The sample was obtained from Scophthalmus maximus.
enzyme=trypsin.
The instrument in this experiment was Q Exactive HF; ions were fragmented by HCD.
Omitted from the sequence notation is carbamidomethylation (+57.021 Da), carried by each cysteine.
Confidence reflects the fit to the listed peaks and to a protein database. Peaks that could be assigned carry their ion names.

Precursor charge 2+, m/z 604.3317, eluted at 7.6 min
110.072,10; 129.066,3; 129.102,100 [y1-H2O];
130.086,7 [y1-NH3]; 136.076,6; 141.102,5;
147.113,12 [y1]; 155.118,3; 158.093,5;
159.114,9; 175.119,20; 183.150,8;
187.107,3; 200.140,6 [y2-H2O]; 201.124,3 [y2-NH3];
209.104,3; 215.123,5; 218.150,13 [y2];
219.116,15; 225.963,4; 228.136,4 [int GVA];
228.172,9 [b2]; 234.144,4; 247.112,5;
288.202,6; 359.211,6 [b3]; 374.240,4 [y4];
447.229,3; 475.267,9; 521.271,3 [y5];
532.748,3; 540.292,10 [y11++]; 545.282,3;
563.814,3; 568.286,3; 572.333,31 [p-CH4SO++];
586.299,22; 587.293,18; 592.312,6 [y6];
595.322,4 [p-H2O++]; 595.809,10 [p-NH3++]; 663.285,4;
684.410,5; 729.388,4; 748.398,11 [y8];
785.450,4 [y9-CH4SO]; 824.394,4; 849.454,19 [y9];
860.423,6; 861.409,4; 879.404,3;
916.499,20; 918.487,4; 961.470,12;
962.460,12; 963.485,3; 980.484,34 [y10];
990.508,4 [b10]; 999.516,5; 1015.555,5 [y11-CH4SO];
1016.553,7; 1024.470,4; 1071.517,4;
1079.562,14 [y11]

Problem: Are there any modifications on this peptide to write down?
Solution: Yes; oxidation on M8.

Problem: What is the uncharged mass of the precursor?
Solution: Subtract 1.00728 from the m/z and multiply the result by 2: 1206.649 Da.

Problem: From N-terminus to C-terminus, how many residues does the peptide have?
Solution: Its length is 12 residues.

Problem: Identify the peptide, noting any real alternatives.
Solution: KVMTGVAM[Oxidation]GVAK
ID confidence: confident

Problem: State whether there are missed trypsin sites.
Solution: Number missed: 1, directly after K1.

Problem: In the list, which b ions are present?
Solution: b2, b3 and b10.